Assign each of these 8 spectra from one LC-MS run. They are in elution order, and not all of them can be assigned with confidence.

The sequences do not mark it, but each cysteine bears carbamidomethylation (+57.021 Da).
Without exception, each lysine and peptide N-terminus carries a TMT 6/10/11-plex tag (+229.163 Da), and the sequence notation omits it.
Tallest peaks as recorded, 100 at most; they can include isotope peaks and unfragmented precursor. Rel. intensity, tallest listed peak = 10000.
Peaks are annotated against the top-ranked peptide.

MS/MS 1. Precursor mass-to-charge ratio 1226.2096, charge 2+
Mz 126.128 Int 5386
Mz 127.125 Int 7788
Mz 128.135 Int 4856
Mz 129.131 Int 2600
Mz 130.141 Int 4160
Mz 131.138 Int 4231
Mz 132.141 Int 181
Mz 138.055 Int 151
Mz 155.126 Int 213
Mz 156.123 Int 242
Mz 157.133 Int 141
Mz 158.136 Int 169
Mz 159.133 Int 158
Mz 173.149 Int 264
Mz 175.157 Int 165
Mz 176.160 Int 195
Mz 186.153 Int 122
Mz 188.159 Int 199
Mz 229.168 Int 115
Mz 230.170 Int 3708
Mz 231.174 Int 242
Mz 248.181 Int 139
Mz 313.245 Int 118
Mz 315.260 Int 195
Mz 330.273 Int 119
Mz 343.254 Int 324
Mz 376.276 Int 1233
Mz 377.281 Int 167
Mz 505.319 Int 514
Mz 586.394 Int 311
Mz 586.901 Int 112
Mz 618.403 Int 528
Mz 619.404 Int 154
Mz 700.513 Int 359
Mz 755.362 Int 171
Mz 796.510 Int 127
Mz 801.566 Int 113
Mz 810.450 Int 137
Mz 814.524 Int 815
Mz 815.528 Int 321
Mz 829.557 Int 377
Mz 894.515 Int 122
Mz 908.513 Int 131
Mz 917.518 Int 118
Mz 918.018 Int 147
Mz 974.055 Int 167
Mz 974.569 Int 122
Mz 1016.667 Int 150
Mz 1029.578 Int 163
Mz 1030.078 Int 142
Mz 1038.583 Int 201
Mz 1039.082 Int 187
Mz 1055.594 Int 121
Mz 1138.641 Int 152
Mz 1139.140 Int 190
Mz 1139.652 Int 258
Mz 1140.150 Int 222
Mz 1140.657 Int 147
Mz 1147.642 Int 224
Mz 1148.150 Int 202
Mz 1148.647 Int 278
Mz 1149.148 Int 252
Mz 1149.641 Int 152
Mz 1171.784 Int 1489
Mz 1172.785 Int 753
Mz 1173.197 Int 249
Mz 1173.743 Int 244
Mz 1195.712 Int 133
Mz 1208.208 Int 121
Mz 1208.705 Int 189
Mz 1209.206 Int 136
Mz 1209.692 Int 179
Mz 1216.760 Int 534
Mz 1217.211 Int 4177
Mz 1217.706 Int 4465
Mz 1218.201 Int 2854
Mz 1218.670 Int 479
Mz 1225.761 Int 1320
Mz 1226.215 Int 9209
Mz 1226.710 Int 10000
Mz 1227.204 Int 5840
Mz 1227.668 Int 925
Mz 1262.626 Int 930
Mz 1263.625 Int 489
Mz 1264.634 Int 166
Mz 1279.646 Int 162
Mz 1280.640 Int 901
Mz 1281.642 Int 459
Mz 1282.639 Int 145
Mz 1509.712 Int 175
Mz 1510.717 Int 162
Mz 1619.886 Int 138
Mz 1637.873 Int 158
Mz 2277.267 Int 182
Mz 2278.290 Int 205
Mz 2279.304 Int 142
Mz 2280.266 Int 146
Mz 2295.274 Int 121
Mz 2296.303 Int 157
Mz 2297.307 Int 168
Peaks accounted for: -
Top hit: no reliable match

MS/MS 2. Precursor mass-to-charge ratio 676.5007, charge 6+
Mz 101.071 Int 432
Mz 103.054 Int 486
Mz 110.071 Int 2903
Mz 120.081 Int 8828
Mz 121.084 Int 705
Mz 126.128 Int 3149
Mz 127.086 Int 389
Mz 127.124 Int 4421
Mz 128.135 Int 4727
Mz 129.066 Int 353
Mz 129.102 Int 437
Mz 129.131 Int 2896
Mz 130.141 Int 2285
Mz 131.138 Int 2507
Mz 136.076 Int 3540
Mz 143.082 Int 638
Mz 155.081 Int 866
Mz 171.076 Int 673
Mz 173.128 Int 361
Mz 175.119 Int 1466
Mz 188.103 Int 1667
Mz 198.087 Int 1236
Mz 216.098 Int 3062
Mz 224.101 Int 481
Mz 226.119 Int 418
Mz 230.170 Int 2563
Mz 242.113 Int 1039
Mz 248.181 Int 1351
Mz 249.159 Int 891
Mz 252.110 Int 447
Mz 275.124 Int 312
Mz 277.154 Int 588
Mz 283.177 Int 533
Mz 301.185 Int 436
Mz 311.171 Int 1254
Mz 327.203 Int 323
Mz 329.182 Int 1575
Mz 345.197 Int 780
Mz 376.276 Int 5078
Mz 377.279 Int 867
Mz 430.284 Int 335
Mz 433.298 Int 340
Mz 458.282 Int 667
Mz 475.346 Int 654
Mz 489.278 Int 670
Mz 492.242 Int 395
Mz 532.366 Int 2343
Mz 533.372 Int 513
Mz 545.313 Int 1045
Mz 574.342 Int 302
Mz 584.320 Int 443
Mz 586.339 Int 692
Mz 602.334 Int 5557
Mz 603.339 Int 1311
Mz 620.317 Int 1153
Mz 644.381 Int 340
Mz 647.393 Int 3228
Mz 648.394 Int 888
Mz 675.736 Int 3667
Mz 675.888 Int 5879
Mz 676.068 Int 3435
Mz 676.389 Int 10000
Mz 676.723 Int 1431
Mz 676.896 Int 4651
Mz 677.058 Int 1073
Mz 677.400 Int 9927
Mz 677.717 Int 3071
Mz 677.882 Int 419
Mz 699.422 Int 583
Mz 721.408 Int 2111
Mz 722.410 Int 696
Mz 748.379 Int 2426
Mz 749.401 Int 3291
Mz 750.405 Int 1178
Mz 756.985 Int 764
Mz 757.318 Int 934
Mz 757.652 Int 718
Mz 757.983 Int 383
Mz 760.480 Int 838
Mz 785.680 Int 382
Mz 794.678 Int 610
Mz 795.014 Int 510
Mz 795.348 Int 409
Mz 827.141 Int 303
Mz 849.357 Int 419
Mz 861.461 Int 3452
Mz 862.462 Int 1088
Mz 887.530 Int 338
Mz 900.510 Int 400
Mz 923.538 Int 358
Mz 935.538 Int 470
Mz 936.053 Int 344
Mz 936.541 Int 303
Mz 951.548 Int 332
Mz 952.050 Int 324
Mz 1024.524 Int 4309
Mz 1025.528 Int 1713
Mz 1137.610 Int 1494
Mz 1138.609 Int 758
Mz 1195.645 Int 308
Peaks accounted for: imm(Q) 101.071, imm(H) 110.071, imm(F) 120.081, imm(F) M+1 121.084, tag reporter 126.128, int(PG-CO) 127.086, tag reporter 127.124, tag reporter 128.135, tag reporter 129.131, tag reporter 130.141, tag reporter 131.138, imm(Y) 136.076, int(PG) 155.081, int(PGS-H2O) 224.101, tag ion 230.170, int(PGS) 242.113, int(IY-CO) 249.159, int(HN) 252.110, int(HH) 275.124, int(IY) 277.154, b1 345.197, y1 376.276, y1 M+1 377.279, a2 430.284, b2 458.282, y2 475.346, y3 532.366, y3 M+1 533.372, b3 545.313, a4 574.342, b4-H2O 584.320, b4 602.334, b4 M+1 603.339, y4 647.393, y4 M+1 648.394, a5 721.408, a5 M+1 722.410, b5 749.401, b5 M+1 750.405, y5 760.480, y6 923.538
Top hit: DLSGFPGSLNQQEEDDRDCVHHHNIYIN(+0.98)GVK via the M+1 peak (90%)
Molecular formula: C168[13C]8H268N48[15N]2O58S
Taxon: Canis lupus

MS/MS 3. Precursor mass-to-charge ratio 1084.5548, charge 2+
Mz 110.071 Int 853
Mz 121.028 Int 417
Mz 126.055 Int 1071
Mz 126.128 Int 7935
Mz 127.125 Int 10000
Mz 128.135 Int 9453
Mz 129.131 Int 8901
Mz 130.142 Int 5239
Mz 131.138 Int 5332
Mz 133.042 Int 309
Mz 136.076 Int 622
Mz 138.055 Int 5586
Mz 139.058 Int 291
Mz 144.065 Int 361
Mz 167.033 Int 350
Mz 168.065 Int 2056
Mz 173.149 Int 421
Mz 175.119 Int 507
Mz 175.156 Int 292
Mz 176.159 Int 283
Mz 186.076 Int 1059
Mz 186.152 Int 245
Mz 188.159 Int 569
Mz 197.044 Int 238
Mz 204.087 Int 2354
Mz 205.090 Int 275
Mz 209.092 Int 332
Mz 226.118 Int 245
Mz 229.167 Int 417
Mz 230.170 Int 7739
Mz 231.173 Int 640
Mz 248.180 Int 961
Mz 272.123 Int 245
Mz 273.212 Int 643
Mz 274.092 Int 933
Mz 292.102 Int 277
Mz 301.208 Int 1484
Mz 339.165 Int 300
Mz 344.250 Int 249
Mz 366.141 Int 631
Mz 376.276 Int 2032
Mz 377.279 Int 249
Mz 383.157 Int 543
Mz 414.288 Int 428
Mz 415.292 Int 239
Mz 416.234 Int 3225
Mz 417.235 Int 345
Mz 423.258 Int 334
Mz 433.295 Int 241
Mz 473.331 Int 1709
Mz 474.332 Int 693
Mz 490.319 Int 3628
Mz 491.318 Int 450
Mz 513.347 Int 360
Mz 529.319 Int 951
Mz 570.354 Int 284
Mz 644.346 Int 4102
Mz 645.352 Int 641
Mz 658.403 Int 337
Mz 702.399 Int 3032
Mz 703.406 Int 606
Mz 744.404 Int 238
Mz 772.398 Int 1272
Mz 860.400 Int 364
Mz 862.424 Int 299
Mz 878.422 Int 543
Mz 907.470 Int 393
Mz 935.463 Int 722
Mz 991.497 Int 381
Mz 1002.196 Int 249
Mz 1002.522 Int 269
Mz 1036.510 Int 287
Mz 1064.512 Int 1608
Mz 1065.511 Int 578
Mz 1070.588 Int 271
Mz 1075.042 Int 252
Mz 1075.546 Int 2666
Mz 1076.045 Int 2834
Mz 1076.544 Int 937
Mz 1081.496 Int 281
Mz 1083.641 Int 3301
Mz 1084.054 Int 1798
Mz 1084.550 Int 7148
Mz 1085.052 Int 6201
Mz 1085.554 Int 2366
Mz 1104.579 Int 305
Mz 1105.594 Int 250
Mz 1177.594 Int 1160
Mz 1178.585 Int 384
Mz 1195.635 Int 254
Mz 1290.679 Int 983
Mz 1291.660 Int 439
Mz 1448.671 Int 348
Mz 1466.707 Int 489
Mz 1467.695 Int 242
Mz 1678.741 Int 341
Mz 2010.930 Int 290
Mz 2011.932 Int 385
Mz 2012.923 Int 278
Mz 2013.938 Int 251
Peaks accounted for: tag reporter 126.128, tag reporter 127.125, tag reporter 128.135, tag reporter 129.131, tag reporter 130.142, tag reporter 131.138, imm(C(cam)) 133.042, imm(Y) 136.076, tag ion 230.170, tag ion M+1 231.173, a1 273.212, b1 301.208, y1 376.276, y1 M+1 377.279, b2 416.234, b2 M+1 417.235, y2 490.319, y2 M+1 491.318, b3 529.319, b4 644.346, b4 M+1 645.352, a5 744.404, b5 772.398, y5 878.422, a6 907.470, b6 935.463, y6 991.497, a7 1036.510, b7 1064.512, b7 M+1 1065.511, precursor-H2O 2+ 1075.546, precursor-H2O 2+ M+1 1076.045, precursor-H2O 2+ M+2 1076.544, precursor 2+ 1084.550, precursor 2+ M+1 1085.052, precursor 2+ M+2 1085.554, y7 1104.579, b8 1177.594, b9 1290.679
Top hit: ADLDQYELLCP(+15.99)DNK (60%)

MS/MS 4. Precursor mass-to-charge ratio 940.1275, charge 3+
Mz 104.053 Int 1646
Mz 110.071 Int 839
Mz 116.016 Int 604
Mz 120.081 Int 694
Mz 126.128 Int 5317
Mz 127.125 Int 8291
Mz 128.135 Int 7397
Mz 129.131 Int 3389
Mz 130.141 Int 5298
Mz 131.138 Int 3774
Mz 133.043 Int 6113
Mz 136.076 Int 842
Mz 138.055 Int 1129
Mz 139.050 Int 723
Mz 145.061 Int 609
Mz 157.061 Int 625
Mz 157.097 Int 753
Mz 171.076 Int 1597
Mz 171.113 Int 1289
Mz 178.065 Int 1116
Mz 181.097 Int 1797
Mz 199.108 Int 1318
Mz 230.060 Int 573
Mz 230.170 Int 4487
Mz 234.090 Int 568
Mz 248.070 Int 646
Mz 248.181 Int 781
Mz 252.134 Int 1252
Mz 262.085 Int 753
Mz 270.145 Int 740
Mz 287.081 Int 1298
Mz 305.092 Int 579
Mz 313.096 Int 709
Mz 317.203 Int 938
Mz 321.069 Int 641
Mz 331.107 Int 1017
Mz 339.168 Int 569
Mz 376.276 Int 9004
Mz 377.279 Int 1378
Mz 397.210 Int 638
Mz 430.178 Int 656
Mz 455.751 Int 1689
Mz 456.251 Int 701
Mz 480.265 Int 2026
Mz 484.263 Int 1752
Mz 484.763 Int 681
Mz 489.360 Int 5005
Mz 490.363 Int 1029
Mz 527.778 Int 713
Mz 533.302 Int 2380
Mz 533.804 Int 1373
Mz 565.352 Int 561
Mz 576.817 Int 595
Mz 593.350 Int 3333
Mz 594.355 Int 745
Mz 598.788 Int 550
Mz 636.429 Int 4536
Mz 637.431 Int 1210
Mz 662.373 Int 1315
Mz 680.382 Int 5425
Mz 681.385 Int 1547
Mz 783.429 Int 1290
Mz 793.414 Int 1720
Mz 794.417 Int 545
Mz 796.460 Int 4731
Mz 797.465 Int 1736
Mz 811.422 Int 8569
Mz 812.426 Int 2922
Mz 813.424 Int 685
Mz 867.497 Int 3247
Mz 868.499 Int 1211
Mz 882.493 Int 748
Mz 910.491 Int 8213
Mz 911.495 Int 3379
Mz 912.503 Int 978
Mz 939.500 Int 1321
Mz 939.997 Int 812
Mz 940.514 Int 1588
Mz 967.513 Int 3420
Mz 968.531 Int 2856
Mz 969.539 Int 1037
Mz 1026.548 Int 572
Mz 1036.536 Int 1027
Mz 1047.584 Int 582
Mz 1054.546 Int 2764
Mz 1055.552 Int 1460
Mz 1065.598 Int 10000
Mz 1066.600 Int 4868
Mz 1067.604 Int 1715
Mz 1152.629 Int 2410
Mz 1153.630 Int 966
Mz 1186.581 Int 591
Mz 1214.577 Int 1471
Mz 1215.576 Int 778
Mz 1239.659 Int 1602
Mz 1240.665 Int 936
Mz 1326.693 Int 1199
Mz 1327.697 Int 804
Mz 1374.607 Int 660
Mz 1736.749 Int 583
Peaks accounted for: imm(M) 104.053, imm(F) 120.081, tag reporter 126.128, tag reporter 127.125, tag reporter 128.135, tag reporter 129.131, tag reporter 130.141, tag reporter 131.138, imm(C(cam)) 133.043, imm(Y) 136.076, int(GS) 145.061, int(VG) 157.097, int(SC-H2O) 230.060, tag ion 230.170, int(CT-CO) 234.090, int(SC) 248.070, int(CT) 262.085, int(GSC-H2O) 287.081, int(GSC) 305.092, b1 317.203, int(CC) 321.069, y1 376.276, y1 M+1 377.279, b2 480.265, y2 489.360, y2 M+1 490.363, a3 565.352, b3 593.350, b3 M+1 594.355, y3 636.429, y3 M+1 637.431, b4-H2O 662.373, b4 680.382, b4 M+1 681.385, a5 783.429, b5-H2O 793.414, b5-H2O M+1 794.417, y4 796.460, y4 M+1 797.465, b5 811.422, b5 M+1 812.426, b5 M+2 813.424, y5 867.497, y5 M+1 868.499, a6 882.493, b6 910.491, b6 M+1 911.495, b6 M+2 912.503, b7 967.513, a8 1026.548, b8-H2O 1036.536, b8 1054.546, b8 M+1 1055.552, a9 1186.581, b9 1214.577, b9 M+1 1215.576, b10 1374.607, b14 1736.749
Top hit: SYLSMVGSCCTSSSP(+15.99)TACFLK via the M+1 peak (90%)
Molecular formula: C113[13C]8H195N27[15N]2O39S4
Taxon: Canis lupus

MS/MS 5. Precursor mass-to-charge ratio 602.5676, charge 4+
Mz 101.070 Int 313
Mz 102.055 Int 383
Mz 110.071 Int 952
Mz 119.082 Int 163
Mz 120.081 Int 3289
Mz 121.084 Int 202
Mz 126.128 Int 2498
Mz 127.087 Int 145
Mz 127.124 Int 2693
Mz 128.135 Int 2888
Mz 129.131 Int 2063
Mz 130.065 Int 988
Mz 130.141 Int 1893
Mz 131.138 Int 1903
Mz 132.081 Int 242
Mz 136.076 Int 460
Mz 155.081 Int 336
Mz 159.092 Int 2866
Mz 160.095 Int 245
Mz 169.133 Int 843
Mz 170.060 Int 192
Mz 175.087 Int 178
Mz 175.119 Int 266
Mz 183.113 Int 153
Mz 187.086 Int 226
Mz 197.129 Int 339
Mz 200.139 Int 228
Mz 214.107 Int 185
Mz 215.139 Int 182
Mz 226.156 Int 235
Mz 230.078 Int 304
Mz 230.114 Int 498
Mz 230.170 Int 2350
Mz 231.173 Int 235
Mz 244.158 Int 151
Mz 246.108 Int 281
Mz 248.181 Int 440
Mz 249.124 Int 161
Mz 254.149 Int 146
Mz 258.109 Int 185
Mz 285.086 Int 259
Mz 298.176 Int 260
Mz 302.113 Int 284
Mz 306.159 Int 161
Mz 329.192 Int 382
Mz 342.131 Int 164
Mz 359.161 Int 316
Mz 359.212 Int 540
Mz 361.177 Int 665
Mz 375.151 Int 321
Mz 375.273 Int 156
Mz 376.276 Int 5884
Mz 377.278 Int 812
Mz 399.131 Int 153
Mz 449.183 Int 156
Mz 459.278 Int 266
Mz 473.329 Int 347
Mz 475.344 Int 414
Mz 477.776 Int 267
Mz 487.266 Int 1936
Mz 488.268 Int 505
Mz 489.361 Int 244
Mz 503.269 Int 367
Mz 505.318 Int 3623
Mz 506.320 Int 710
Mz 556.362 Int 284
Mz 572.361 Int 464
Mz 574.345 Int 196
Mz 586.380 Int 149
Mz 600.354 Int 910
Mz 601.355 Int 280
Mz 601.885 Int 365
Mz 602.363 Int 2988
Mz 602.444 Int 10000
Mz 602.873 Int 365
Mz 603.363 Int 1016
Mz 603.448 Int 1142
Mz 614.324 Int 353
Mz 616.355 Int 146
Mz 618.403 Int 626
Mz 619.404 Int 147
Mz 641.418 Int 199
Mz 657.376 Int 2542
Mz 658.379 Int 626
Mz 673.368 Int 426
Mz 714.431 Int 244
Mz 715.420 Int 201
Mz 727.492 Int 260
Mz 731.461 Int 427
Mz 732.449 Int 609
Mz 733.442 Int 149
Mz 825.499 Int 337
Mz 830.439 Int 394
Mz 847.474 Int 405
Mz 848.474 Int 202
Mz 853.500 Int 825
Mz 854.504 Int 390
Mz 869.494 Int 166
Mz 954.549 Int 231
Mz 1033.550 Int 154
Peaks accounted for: -
Top hit: not identified

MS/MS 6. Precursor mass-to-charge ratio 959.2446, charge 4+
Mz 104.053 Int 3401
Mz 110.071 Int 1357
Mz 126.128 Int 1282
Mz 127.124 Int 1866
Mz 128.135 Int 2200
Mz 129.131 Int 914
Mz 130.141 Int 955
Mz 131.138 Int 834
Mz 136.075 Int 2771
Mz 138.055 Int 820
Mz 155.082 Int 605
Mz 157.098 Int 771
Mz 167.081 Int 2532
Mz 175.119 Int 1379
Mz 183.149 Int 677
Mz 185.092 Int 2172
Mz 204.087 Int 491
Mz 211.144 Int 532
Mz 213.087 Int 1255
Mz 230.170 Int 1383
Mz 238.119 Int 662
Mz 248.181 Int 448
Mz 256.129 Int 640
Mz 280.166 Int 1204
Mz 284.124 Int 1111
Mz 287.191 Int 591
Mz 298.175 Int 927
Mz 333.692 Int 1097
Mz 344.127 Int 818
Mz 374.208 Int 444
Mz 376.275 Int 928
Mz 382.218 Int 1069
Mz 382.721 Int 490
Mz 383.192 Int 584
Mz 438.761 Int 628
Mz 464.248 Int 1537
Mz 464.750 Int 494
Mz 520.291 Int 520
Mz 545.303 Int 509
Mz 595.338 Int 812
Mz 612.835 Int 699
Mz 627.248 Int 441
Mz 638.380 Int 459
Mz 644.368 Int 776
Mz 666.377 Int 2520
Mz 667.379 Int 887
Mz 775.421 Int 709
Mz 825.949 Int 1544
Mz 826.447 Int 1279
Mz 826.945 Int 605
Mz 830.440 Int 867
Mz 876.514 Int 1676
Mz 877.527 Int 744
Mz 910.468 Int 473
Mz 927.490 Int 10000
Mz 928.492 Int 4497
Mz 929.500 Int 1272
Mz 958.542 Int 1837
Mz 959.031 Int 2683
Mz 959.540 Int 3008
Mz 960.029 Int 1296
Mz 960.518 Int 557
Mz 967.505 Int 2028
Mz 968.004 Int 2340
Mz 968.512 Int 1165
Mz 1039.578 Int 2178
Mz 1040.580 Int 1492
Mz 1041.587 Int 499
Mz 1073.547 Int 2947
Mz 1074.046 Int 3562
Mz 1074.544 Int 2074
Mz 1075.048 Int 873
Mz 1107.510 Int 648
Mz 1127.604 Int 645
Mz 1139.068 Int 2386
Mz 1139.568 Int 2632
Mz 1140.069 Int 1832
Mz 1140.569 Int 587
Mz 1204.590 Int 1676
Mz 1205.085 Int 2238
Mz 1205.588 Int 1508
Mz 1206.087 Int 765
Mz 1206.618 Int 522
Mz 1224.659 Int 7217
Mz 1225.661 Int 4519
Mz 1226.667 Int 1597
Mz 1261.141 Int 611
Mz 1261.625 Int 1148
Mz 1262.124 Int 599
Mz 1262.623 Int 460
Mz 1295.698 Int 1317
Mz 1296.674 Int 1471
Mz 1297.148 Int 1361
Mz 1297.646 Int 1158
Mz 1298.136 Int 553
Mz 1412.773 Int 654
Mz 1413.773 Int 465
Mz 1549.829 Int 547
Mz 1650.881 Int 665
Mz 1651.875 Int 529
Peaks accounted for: imm(M) 104.053, imm(H) 110.071, tag reporter 126.128, tag reporter 127.124, tag reporter 128.135, tag reporter 129.131, tag reporter 130.141, tag reporter 131.138, imm(Y) 136.075, int(PG) 155.082, int(PS-CO) 157.098, int(PS-H2O) 167.081, y1 175.119, int(PL-CO) 183.149, int(PS) 185.092, int(PL) 211.144, int(PD) 213.087, tag ion 230.170, int(TPG-H2O) 238.119, int(TPG) 256.129, int(PSI-H2O) 280.166, int(PGE) 284.124, b1 287.191, int(PSI) 298.175, int(PDM) 344.127, int(PLY) 374.208, int(PGEV) 383.192, y8 2+ 464.248, y8 2+ M+1 464.750, y4 545.303, b4 595.338, y11 2+ 612.835, int(PGEPDM) 627.248, a5 638.380, y5 644.368, b5 666.377, b5 M+1 667.379, b12 2+ 775.421, b13 2+ 825.949, b13 2+ M+1 826.447, b13 2+ M+2 826.945, y7 830.440, b7 876.514, y8-NH3 910.468, y8 927.490, y8 M+1 928.492, y8 M+2 929.500, b16 2+ 967.505, b16 2+ M+1 968.004, b16 2+ M+2 968.512, b8 1039.578, b8 M+1 1040.580, b8 M+2 1041.587, b18 2+ 1073.547, b18 2+ M+1 1074.046, b18 2+ M+2 1074.544, b18 2+ M+3 1075.048, y10 1127.604, b19 2+ 1139.068, b19 2+ M+1 1139.568, b19 2+ M+2 1140.069, b19 2+ M+3 1140.569, y11 1224.659, y11 M+1 1225.661, y11 M+2 1226.667, y12 1295.698, b11 1412.773, b11 M+1 1413.773, b12 1549.829, b13 1650.881, b13 M+1 1651.875
Top hit: GPPNAPLYPLYHTPGEPDMM(+15.99)LAPSIPGEVLQER via the M+2 peak (75%) or GPPNAPLYPLYHTPGEPDM(+15.99)MLAPSIPGEVLQER via the M+2 peak (25%)
Taxon: Canis lupus

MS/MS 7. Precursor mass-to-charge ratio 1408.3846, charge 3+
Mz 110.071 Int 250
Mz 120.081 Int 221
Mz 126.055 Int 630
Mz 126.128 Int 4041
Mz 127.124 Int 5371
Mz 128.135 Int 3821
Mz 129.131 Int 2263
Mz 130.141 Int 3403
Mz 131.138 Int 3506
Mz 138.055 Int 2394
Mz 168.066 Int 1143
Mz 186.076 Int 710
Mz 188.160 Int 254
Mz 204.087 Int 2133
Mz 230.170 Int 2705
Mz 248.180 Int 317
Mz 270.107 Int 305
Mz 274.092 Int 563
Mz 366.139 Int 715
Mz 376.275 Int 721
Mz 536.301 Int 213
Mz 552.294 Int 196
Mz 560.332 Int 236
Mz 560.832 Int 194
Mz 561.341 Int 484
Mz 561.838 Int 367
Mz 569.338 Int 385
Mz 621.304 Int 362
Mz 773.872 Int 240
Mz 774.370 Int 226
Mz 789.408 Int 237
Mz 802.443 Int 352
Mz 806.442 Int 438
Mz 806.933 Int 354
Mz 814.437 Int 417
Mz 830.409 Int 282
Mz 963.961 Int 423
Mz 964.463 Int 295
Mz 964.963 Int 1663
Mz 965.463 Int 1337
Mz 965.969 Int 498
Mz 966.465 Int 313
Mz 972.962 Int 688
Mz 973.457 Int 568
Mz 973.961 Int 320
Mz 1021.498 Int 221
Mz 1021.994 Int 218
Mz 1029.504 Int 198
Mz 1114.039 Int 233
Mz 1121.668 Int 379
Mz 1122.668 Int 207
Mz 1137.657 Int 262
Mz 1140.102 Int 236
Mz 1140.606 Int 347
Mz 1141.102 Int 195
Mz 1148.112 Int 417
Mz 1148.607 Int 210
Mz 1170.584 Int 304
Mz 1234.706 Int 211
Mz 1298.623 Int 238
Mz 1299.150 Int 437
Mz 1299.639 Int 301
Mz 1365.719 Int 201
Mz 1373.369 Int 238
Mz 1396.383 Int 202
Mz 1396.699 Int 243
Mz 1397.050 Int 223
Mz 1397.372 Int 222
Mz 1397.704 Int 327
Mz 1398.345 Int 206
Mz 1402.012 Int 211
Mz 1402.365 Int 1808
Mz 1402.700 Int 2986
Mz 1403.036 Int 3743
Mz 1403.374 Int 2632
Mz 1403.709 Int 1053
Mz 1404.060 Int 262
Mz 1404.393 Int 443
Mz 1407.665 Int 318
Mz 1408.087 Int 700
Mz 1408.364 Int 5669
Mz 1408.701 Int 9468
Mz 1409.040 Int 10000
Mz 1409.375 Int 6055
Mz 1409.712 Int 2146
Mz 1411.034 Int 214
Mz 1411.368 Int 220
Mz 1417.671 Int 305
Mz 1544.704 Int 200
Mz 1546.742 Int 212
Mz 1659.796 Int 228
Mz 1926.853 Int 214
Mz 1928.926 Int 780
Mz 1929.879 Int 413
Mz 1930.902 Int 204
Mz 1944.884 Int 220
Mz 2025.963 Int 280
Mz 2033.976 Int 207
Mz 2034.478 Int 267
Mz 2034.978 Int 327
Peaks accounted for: imm(F) 120.081, tag reporter 126.128, tag reporter 127.124, tag reporter 128.135, tag reporter 129.131, tag reporter 130.141, tag reporter 131.138, tag ion 230.170, int(PGD) 270.107, y1 376.275, y2 536.301, y5 2+ 561.341, y5 2+ M+1 561.838, b11 2+ 773.872, b11 2+ M+1 774.370, b5 789.408, y9 2+ 806.442, b12 2+ 830.409, b15 2+ 964.963, b15 2+ M+1 965.463, b15 2+ M+2 965.969, b15 2+ M+3 966.465, b16 2+ 1021.498, b16 2+ M+1 1021.994, y5 1121.668, y5 M+1 1122.668, y16 2+ 1148.112, y16 2+ M+1 1148.607, y7 1365.719, precursor-H2O 3+ 1402.365, precursor-H2O 3+ M+1 1402.700, precursor-H2O 3+ M+2 1403.036, precursor-H2O 3+ M+3 1403.374, b10 1417.671, b11 1546.742, b12 1659.796, b15 1928.926
Top hit: SQCLAEVERDELPGDLP(+15.99)SLAADFVEDKEVCK (50%)

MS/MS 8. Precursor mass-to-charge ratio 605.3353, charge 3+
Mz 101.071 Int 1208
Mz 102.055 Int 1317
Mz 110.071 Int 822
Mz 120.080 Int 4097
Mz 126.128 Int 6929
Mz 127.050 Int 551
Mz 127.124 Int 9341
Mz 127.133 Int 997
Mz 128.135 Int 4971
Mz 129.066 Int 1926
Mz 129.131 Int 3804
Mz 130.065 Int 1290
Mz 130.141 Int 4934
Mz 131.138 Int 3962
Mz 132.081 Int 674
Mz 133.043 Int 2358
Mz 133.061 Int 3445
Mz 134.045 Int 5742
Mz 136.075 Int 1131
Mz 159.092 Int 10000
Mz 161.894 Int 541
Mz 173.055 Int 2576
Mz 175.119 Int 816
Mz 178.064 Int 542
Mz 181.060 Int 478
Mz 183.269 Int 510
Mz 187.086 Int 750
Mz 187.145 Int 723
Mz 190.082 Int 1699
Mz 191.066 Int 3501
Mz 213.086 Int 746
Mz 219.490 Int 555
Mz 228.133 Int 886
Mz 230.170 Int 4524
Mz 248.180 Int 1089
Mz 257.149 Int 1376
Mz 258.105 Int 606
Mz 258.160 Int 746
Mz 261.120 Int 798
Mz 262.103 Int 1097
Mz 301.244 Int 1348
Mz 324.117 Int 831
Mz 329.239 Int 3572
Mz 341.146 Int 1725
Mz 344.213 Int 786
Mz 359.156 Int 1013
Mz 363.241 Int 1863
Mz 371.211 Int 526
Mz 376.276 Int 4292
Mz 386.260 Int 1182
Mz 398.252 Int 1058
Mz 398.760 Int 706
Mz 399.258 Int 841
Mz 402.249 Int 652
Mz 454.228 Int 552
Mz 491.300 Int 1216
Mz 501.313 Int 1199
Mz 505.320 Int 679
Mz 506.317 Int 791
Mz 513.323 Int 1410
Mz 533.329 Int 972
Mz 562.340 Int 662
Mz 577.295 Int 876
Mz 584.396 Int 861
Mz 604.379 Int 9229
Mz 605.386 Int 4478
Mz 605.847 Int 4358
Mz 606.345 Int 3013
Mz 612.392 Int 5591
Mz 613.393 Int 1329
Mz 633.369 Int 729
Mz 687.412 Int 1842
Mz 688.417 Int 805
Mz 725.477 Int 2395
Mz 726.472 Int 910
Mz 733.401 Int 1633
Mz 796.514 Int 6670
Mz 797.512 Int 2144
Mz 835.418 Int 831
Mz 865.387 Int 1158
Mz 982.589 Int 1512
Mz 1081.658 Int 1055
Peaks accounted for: imm(Q) 101.071, imm(E) 102.055, tag reporter 126.128, tag reporter 127.124, tag reporter 127.133, tag reporter 128.135, int(AG) 129.066, tag reporter 129.131, tag reporter 130.141, tag reporter 131.138, y1 134.045, imm(W) 159.092, y2-H2O 173.055, y2 191.066, int(VQ) 228.133, tag ion 230.170, y3 262.103, a1 301.244, b1 329.239, int(QET-H2O) 341.146, int(QET) 359.156, b3 513.323, a4 584.396, b4 612.392, b4 M+1 613.393, b5 725.477, b6 796.514, b6 M+1 797.512, b7 982.589, b8 1081.658
Top hit: VPSVLAWVQETIAGN(+0.98) (70%) or VPSVLAWVQ(+0.98)ETIAGN (15%)

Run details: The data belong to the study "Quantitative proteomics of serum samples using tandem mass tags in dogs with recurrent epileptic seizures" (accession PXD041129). Sample source (organism): Canis lupus. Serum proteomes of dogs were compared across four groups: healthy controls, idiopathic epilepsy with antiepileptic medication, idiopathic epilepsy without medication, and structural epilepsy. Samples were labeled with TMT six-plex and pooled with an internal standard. The sample: material: serum. Proteolytic enzyme: trypsin. These spectra were measured on Q Exactive.